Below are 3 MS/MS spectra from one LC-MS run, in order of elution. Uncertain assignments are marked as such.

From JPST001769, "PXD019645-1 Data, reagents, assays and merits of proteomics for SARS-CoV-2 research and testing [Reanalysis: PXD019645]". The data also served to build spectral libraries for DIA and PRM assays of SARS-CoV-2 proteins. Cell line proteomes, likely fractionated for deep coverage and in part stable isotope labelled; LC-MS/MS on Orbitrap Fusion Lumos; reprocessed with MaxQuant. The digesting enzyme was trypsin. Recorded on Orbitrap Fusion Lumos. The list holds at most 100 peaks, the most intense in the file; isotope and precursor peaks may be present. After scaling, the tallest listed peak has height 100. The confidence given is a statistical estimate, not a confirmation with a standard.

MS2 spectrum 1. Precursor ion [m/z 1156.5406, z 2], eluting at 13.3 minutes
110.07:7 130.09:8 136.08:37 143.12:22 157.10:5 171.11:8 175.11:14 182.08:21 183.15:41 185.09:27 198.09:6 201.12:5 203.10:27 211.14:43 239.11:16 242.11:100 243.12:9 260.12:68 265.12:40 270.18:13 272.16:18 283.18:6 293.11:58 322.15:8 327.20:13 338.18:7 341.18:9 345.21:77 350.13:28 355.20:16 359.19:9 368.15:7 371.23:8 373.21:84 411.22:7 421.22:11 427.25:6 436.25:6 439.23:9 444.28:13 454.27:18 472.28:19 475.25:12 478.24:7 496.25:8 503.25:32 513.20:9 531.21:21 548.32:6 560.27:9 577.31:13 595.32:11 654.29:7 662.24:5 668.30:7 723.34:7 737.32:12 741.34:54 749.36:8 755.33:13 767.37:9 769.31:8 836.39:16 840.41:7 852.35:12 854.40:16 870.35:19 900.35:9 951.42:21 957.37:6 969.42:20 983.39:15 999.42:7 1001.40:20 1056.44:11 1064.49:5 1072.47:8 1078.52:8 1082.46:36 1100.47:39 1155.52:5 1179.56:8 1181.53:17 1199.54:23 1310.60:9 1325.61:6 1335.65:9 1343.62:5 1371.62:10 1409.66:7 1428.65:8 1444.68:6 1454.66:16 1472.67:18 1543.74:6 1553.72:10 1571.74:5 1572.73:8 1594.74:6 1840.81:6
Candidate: no confident match

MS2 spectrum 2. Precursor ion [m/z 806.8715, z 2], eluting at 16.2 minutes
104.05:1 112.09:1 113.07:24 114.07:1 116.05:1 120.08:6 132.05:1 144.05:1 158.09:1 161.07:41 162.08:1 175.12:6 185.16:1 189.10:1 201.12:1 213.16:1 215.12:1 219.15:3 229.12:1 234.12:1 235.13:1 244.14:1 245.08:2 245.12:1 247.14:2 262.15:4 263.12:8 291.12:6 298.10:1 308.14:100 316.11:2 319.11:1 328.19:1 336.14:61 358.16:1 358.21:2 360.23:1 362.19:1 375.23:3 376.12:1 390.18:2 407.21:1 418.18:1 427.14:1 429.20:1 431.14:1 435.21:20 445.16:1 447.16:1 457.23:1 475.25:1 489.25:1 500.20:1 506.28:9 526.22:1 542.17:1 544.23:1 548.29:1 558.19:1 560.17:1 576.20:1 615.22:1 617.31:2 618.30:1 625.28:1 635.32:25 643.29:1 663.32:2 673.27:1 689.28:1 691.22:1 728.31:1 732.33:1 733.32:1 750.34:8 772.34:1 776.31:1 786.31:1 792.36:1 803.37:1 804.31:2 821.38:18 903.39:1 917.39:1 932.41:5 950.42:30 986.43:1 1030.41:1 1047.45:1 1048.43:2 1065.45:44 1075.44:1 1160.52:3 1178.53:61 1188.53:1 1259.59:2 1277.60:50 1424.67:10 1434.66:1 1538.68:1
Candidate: unidentified

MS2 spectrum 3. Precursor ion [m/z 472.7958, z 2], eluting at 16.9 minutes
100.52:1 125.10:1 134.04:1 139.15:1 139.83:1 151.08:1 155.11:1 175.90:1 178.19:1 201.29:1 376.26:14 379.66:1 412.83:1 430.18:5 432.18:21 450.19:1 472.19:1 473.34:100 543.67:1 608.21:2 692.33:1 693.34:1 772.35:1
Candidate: none found